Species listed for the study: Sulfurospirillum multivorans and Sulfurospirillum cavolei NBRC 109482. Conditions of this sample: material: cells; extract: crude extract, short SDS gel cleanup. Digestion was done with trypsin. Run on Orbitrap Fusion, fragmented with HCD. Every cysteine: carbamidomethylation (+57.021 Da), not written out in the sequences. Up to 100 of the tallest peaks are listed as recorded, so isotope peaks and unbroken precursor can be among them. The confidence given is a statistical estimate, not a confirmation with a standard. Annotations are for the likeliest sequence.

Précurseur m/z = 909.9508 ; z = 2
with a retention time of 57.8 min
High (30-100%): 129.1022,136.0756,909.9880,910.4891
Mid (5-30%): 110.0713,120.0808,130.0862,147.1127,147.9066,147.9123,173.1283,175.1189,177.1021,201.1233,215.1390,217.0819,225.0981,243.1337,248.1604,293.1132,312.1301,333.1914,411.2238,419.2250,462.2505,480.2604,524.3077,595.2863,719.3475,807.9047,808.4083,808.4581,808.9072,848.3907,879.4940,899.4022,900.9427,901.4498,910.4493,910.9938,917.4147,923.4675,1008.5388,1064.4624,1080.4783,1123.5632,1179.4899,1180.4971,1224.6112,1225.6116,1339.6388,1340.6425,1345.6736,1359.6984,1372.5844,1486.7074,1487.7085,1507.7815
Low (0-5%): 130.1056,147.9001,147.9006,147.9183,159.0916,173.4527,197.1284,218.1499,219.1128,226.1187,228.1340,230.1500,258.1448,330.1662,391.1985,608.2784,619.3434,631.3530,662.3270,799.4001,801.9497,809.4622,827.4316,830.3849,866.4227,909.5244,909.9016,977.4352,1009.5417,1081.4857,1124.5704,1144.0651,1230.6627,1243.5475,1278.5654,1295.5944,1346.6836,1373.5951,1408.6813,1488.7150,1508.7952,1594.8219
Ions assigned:
* 147.11 = y(1)
* 248.16 = y(2)
* 411.22 = y(3)
* 524.31 = y(4)
* 808.46 = y(7)
* 879.49 = y(8)
* 1008.54 = y(9)
* 1123.56 = y(10)
* 1224.61 = y(11)
* 1339.64 = y(12)
* 1486.71 = y(13)
* 807.90 = y(14)++
* 333.19 = b(3)
* 480.26 = b(4)
* 595.29 = b(5)
* 1295.59 = b(12)
* 1408.68 = b(13)
* 129.10 = y(1)-H2O
* 130.09 = y(1)-NH3
* 230.15 = y(2)-H2O
* 462.25 = b(4)-H2O
* 1278.57 = b(12)-NH3
* 177.10 = a(2)
* 900.94 = p-H2O++
* 391.20 = KFD internal
* 120.08 = immonium F
* 136.08 = immonium Y
* 130.11 = y(1)-H2O iso1
* 808.41 = y(14)++ iso1
* 808.91 = y(14)++ iso2
* 809.46 = y(7) iso1
* 901.45 = p-H2O++ iso1
* 1009.54 = y(9) iso1
* 1124.57 = y(10) iso1
* 1225.61 = y(11) iso1
* 1340.64 = y(12) iso1
* 1487.71 = y(13) iso1
* 1488.72 = y(13) iso2
Assignment: GFKFDTDEAGNLLYTK
Assignment confidence: firm, 99%
Mods: none; Chemical formula: C83H123N19O27; Theoretical neutral mass: 1817.8836 Da; Error: +1.9 ppm; Bond coverage: 12 of 15; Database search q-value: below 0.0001; From protein: L-aspartate oxidase (nadB, A0AA86AM68); Residues: 96-111; Species: Sulfurospirillum multivorans; Neutral mass: 1817.887 Da; Residues the ladder does not order: G1-F2, G10-L12